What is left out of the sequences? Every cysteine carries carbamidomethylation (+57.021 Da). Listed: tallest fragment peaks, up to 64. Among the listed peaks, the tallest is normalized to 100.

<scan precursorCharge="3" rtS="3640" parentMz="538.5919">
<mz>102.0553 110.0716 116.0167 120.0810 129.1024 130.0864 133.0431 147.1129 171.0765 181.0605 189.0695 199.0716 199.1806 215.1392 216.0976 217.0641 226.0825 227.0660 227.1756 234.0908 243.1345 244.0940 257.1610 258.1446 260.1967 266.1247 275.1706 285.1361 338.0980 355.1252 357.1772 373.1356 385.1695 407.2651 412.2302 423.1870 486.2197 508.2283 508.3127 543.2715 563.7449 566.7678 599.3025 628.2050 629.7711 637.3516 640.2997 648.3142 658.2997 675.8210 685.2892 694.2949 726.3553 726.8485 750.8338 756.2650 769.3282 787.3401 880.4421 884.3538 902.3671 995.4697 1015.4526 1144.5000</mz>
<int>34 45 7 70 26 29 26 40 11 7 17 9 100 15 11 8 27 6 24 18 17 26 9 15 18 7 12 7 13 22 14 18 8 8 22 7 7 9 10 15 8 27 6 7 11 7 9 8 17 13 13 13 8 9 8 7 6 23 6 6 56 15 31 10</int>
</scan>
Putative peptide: LLENELDEDMHQK [highly likely]
Mods: none | Molecular formula: C67H108N18O26S | Calculated monoisotopic mass: 1612.7403 Da | Error: +8.4 ppm | Cleavages seen: 12 of 12 | Protein's organism: Homo sapiens | Neutral mass: 1612.754 Da
Fragment assignments:
ion	m/z
y(1)	147.1129
y(2)	275.1706
y(3)	412.2302
y(4)	543.2715
y(5)	658.2997
y(6)	787.3401
y(7)	902.3671
y(8)	1015.4526
y(8)^2	508.2283
y(9)	1144.5000
y(10)^2	629.7711
y(11)^2	694.2949
y(12)^2	750.8338
b(2)	227.1756
b(5)	599.3025
y(1)-18	129.1024
y(1)-17	130.0864
y(2)-18	257.1610
y(2)-17	258.1446
y(6)-18	769.3282
y(6)-18^2	385.1695
y(7)-18	884.3538
y(9)-18^2	563.7449
y(11)-18^2	685.2892
a(2)	199.1806
int. LE-28	215.1392
int. EN-28	216.0976
int. EN-18	226.0825
int. LE	243.1345
int. EN	244.0940
int. HQ	266.1247
int. ENE-18	355.1252
int. LEN	357.1772
int. ENE	373.1356
int. LENE	486.2197
immonium E	102.0553
immonium H	110.0716

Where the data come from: The sample under study is from Homo sapiens. Sample conditions: method: Q Exactive, LC-MS/MS. These are HCD spectra.